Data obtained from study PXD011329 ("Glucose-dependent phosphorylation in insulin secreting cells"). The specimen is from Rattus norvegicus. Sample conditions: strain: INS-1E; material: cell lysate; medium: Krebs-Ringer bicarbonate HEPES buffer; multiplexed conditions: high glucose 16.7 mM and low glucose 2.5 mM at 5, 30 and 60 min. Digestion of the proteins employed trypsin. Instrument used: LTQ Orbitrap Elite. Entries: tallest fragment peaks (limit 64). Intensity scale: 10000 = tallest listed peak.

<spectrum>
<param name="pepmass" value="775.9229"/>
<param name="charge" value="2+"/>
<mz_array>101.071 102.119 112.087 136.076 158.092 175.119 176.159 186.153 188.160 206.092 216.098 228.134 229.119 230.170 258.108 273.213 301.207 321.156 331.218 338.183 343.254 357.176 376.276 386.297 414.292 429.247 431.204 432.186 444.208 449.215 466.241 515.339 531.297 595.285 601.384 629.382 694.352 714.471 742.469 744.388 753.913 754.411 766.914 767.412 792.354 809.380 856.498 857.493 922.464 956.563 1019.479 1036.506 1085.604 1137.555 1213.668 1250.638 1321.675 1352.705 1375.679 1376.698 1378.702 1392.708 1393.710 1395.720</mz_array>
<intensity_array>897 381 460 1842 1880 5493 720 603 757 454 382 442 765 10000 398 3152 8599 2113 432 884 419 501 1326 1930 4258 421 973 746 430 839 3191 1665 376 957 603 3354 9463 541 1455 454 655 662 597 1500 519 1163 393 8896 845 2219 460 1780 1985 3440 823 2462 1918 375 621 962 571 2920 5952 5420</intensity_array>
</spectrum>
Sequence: (+229.16)-AITNLDVEQYR
How sure: 99%
Calculated monoisotopic mass: 1549.8303 Da
Precursor error: +0.6 ppm
Share of listed intensity explained: 77%
Bond coverage: 10 of 10
Protein: Glycerol-3-phosphate dehydrogenase, mitochondrial (Gpd2, P35571)
Protein's organism: Rattus norvegicus
Order not shown by the fragments: none
Assigned peaks:
m/z 175.119: y1
m/z 338.183: y2
m/z 466.241: y3
m/z 595.285: y4
m/z 694.352: y5
m/z 809.380: y6
m/z 922.464: y7
m/z 1036.506: y8
m/z 1137.555: y9
m/z 1250.638: y10
m/z 301.207: b1
m/z 414.292: b2
m/z 515.339: b3
m/z 629.382: b4
m/z 742.469: b5
m/z 857.493: b6
m/z 956.563: b7
m/z 1085.604: b8
m/z 1213.668: b9
m/z 158.092: y1-17
m/z 321.156: y2-17
m/z 449.215: y3-17
m/z 792.354: y6-17
m/z 1019.479: y8-17
m/z 273.213: a1
m/z 386.297: a2
m/z 601.384: a4
m/z 714.471: a5
m/z 766.914: parent-18(2+)
m/z 767.412: parent-17(2+)
m/z 216.098: int(TN)
m/z 228.134: int(NL)
m/z 229.119: int(LD)
m/z 258.108: int(EQ)
m/z 357.176: int(VEQ)
m/z 444.208: int(TNLD)
m/z 101.071: Q immonium
m/z 112.087: R-17 immonium
m/z 136.076: Y immonium
m/z 230.170: intact tag